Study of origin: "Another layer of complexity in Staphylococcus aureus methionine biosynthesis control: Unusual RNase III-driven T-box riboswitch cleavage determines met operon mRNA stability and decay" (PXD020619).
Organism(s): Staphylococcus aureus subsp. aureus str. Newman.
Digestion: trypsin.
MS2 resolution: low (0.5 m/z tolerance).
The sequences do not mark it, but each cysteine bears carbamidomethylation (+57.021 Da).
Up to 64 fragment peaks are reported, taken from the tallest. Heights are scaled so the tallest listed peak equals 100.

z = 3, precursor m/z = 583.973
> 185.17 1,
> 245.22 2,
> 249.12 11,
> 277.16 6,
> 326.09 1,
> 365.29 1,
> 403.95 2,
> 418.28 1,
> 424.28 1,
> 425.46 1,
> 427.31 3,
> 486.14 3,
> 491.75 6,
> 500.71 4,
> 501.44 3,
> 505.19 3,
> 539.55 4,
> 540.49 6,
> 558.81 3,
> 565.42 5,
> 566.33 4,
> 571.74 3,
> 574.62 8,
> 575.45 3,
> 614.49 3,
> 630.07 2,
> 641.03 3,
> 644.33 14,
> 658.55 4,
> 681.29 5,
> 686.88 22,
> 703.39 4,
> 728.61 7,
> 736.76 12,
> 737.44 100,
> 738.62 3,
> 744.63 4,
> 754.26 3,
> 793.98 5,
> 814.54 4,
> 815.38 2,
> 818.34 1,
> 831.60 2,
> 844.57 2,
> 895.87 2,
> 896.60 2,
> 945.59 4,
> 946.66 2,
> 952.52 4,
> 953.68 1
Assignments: {"658.55": "y6", "844.57": "y8 +DA", "945.59": "y9 +T", "644.33": "y12++ +DNL", "737.44": "y13++ +W", "793.98": "y14++ +L", "277.16": "b2 +YL", "249.12": "a2", "946.66": "y9 iso1"}
Peptide call: YLWDNLTDAPHGIVK[Label:13C(6)15N(2)] (almost certain, 99%)
Intensity explained: 49%; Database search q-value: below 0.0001; Protein match: Acetyltransferase, GNAT family protein (NWMN_0441, A0A0H3KEH8); Protein positions: 154-168; Observed mass: 1748.897 Da; Order not shown by the fragments: D4-L6, D8-A9, P10-K15